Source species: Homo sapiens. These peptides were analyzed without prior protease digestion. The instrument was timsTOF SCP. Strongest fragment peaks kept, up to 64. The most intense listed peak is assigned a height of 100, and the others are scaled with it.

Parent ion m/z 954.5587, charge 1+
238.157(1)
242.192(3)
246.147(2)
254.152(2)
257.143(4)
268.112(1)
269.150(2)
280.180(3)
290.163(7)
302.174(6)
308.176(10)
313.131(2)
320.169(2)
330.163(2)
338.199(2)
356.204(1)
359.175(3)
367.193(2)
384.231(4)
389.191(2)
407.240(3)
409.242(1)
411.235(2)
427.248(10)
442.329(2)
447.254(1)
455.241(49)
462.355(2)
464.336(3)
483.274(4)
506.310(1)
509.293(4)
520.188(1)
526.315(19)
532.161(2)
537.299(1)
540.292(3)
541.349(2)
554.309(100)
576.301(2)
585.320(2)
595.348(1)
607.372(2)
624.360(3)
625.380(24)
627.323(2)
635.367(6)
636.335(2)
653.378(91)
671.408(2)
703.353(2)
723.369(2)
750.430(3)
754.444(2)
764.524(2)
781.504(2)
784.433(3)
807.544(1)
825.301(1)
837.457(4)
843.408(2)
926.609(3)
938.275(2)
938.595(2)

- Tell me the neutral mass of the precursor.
  It is 953.551 Da, since (m/z − 1.00728) × 1 gives that value.

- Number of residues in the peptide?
  The peptide has 9 residues.

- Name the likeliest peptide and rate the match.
  GLHFVVPSV, near certain

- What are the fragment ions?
  280.180 a3, 302.174 y3, 308.176 b3, 427.248 a4, 455.241 b4, 483.274 internal-HFVV, 526.315 a5, 554.309 b5, 625.380 a6, 635.367 b6-H2O, 653.378 b6, 750.430 b7, 784.433 y7, 837.457 b8

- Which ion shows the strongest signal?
  The signal at m/z 554.309 corresponds to b5, namely the first 5 residues (GLHFV), charge 1+.